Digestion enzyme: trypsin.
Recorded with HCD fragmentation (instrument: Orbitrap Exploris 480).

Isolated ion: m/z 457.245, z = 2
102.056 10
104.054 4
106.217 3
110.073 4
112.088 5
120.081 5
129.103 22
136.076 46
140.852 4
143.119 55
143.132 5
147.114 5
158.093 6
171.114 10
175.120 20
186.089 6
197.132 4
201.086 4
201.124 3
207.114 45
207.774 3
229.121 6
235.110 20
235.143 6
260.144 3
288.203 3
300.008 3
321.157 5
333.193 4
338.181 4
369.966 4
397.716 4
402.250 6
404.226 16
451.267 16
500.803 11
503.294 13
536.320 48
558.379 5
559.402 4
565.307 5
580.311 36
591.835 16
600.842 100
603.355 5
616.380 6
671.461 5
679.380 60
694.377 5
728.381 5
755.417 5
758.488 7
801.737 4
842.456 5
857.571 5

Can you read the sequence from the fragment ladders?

The precursor's neutral mass is 912.475 Da, given m/z 457.245 and charge 2+.

Reading from the C-terminal end, the y series starts at water plus a proton (19.018):
y1 175.120: +156.102 = R
y2 338.181: +163.061 = Y
y3 451.267: +113.086 = L/I
y4 580.311: +129.044 = E
y5 679.380: +99.069 = V
y6 842.456: +163.076 = Y
How far from the last y ion to MH+? 71.03 = A

The match is the peptide AYVELYR. Its calculated mass is 912.471 Da. Note that the steps do not separate L from I.

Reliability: 0.99
Fragment ions: 102.056 imm. E | 112.088 imm. R-NH3 | 136.076 imm. Y | 158.093 y1-NH3 | 175.120 y1 | 207.114 a2 | 235.110 b2 | 321.157 y2-NH3 | 338.181 y2 | 451.267 y3 | 580.311 y4 | 679.380 y5 | 842.456 y6